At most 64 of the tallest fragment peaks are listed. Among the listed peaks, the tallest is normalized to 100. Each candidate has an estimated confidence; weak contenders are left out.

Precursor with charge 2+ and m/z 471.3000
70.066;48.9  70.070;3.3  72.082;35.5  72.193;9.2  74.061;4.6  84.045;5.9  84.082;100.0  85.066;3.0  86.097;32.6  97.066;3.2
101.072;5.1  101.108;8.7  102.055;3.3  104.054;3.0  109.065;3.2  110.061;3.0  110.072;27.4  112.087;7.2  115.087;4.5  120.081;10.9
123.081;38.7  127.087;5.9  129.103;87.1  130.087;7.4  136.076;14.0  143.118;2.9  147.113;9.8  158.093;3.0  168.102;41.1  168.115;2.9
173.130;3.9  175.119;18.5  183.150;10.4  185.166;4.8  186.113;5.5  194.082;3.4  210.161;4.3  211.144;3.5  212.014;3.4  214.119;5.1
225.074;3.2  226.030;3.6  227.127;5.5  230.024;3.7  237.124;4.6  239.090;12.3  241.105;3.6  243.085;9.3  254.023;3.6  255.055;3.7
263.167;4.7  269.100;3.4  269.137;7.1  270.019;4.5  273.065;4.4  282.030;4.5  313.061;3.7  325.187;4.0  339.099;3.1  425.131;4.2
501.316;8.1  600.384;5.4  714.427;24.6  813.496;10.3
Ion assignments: y1 at 175.12, y4 at 501.32, y5 at 600.38, y6 at 714.43, y7 at 813.50, y1-NH3 at 158.09, b2-H2O at 210.16, b2-NH3 at 211.14, b3-NH3 at 325.19, a1 at 101.11, Imm-V at 72.08, Imm-K-NH3 at 84.08, Imm-L/I at 86.10, Imm-R-NH3 at 112.09
Best candidate: KVNVLNVR, strong, 95%
Mods: none | Calculated mass: 940.5818 Da | Precursor error: +3.9 ppm | Explained intensity: 36% | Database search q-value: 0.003 | Source protein: Large ribosomal subunit protein uL23 (rplW, A0A0K2G9I7) | Position in protein: 55-62 | Neutral mass: 940.585 Da

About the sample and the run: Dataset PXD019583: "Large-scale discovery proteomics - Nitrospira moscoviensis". Derived from Nitrospira moscoviensis. Recorded for this sample: strain: M-1; genome: NZ_CP011801.1; material: cells; medium: NOB mineral salts medium with nitrite; setting: membrane bioreactor, steady state; extract: membrane protein fraction (DDM solubilised). Protein digestion was performed with trypsin. Analysis was carried out on Q Exactive.